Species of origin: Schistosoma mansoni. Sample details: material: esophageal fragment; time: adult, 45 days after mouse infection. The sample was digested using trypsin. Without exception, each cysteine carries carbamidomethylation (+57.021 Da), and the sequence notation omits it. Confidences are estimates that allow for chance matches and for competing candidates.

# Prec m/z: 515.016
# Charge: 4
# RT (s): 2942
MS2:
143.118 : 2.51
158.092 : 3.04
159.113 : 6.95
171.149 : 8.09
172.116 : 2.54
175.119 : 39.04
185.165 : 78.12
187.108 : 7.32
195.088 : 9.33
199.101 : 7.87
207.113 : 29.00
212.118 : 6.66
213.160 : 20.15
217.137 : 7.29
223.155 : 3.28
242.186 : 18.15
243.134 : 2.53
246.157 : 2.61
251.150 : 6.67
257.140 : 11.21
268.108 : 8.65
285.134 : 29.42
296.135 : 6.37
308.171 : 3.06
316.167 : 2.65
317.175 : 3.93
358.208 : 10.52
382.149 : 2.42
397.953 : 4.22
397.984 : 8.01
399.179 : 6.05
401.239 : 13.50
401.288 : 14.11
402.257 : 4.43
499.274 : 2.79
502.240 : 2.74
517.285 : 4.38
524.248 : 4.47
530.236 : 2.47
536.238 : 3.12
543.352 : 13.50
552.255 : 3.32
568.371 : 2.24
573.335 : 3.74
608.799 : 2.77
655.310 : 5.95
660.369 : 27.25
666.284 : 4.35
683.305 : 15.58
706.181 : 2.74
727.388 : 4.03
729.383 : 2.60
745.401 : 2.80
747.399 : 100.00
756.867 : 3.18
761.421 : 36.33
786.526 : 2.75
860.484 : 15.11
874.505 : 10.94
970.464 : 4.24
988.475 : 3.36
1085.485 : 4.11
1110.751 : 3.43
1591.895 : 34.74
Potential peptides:
#1 LVVSFTGHLDQDIDDARR (prob. 90%)
Explained intensity: 25%
What each peak is:
158.092  y1-NH3
175.119  y1
185.165  a2
213.160  b2
296.135  internal-TGH
308.171  internal-GHL
402.257  y3
499.274  y4-H2O
517.285  y4
552.255  y9 2+
608.799  y10 2+
727.388  y6-H2O
745.401  y6
970.464  y8-H2O
988.475  y8